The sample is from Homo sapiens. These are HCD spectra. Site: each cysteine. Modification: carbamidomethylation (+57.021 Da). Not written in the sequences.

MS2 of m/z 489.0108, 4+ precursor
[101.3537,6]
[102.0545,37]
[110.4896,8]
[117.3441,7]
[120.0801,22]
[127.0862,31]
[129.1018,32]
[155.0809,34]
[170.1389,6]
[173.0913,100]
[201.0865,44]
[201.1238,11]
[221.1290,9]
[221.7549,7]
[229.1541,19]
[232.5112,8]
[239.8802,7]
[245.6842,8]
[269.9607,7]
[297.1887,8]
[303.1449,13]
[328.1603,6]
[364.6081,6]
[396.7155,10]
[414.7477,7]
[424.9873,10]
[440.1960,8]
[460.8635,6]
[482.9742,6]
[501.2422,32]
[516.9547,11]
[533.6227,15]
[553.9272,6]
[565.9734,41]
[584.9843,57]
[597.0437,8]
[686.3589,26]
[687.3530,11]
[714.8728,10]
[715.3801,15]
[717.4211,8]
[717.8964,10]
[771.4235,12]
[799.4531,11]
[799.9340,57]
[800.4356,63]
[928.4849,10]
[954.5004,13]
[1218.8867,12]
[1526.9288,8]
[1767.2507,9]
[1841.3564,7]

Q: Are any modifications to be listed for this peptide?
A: Nope.

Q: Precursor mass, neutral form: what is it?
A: Computed: 1952.014 Da. Method: (m/z − 1.00728) × 4.

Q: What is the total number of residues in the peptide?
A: Number of residues: 19.

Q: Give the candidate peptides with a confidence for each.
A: AEGPGLSRTGVELGKPTHF (99%)

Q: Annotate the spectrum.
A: {"a2": 173.0913, "y15^2+i": 800.4356, "y15^2": 799.9340, "y17^3": 584.9843, "b2": 201.0865, "y16^3": 565.9734, "imm E": 102.0545, "internal-GP": 155.0809, "y4": 501.2422, "internal-GP-28": 127.0862, "y6": 686.3589, "imm F": 120.0801, "y15^3": 533.6227, "y13^2+i": 715.3801, "y2": 303.1449, "y14^2": 771.4235, "internal-LS": 201.1238, "y7": 799.4531, "y13^2": 714.8728, "b15-18^2": 717.8964, "y8": 928.4849}

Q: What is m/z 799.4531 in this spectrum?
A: The signal at m/z 799.4531 corresponds to y7, namely the last 7 residues (LGKPTHF), charge 1+.